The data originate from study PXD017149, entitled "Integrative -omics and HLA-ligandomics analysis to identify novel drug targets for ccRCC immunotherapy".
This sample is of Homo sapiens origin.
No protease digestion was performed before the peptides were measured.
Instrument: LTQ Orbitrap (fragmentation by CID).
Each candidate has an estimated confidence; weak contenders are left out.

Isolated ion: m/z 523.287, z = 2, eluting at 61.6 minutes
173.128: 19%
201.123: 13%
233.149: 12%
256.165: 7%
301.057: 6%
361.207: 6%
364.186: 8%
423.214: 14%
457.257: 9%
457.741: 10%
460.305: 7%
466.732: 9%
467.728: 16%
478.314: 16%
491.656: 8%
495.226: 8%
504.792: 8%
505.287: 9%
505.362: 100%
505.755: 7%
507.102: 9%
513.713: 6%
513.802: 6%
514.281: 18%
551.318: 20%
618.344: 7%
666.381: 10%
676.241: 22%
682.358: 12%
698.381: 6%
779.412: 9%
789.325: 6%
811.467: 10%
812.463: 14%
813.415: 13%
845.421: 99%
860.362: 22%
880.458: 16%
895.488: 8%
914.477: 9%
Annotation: 233.149 = y2, 457.741 = b8 2+, 514.281 = p-H2O 2+, 811.467 = y7, 813.415 = b7, 914.477 = b8
Putative peptide: YAQLHSLTL
Estimated confidence: 0.90
Modified residues: none; Chemical formula: C48H76N12O14; Monoisotopic mass: 1044.5604 Da; Matched intensity: 12%; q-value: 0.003; Residues the ladder does not order: Y1-A2, Q3-L7
Likely co-fragmented peptide: TVYMGKVTF (2+), giving 201.123 = b2, 364.186 = b3, 495.226 = b4, 551.318 = y5, 682.358 = y6, 779.412 = b7, 845.421 = y7, 880.458 = b8